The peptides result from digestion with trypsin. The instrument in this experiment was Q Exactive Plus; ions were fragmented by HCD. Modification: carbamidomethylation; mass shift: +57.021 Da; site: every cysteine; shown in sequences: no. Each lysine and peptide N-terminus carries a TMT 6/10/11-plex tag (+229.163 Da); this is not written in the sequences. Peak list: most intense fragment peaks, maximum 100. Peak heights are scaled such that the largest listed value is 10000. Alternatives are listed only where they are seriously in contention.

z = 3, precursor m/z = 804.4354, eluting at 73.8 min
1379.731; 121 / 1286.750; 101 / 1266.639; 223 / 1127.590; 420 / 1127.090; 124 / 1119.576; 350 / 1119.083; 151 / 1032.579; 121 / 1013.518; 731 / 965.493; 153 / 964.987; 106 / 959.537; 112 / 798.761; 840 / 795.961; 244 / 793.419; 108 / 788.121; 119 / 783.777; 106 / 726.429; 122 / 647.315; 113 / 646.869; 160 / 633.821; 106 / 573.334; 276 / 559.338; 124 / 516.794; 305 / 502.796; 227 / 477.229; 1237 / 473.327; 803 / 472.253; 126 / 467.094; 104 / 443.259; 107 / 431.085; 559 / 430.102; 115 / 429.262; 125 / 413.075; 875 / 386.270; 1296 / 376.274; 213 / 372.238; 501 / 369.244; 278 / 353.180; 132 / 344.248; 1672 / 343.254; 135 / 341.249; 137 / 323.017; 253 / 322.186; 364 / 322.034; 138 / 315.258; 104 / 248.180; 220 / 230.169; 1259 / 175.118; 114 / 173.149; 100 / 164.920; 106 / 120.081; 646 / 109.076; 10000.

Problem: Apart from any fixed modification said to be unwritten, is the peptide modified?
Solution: No, none to report.

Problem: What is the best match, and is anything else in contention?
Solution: RPPSAFFLFCSENRPK (0.99)

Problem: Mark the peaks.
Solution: 120.08 [imm(F)], 230.17 [cleaved tag], 353.18 [internal PPSA], 372.24 [y4++], 376.27 [y1], 386.27 [b1], 443.26 [b6++], 473.33 [y2], 516.79 [b7++], 573.33 [b8++], 633.82 [y8++], 646.87 [b9++], 647.32 [internal PPSAFF], 798.76 [parent-NH3+++], 959.54 [y6], 964.99 [y14++], 965.49 [y14++ isotope], 1013.52 [y15++], 1032.58 [b7], 1119.58 [y7], 1266.64 [y8], 1379.73 [y9]